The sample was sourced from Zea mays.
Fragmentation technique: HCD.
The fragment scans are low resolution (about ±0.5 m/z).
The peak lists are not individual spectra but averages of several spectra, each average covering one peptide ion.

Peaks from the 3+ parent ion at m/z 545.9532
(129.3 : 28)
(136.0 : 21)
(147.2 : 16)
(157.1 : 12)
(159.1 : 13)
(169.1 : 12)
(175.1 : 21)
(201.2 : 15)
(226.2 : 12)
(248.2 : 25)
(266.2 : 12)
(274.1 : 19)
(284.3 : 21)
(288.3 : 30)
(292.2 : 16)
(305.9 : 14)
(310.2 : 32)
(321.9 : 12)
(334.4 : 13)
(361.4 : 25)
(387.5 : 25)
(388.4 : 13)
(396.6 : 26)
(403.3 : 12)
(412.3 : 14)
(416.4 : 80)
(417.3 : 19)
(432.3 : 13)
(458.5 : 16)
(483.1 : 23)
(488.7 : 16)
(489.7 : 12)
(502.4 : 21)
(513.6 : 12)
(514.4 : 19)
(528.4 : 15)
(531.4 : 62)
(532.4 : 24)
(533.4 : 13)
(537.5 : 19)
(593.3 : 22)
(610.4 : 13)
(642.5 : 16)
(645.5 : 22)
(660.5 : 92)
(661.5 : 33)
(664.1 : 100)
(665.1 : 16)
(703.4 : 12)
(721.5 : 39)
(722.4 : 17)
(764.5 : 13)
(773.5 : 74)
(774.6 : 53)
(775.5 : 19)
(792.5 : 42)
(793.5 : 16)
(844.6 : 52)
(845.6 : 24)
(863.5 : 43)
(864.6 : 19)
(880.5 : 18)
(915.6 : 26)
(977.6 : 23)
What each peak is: 147.2 = y1, 416.4 = y3, 531.4 = y4, 266.2 = y4²⁺, 660.5 = y5, 773.5 = y6, 844.6 = y7, 915.6 = y8, 458.5 = y8²⁺, 664.1 = y12²⁺, 310.2 = b3, 593.3 = b6, 721.5 = b7, 361.4 = b7²⁺, 792.5 = b8, 863.5 = b9, 432.3 = b9²⁺, 514.4 = y4-NH3, 642.5 = y5-H2O, 292.2 = b3-H2O, 703.4 = b7-H2O, 488.7 = b10²⁺ or y13³⁺, 417.3 = y3 13C, 532.4 = y4 13C, 661.5 = y5 13C, 722.4 = b7 13C, 793.5 = b8 13C, 845.6 = y7 13C, 864.6 = b9 13C
Best hit: ATHPADQAALEDLRK [99%]
Modifications: none | Molecular formula: C69H114N22O24 | Calculated mass: 1634.8376 Da | Explained intensity: 60% | Backbone bonds with an ion: 9 of 14 | Residues the ladder does not order: A1-H3, P4-D6, L13-R14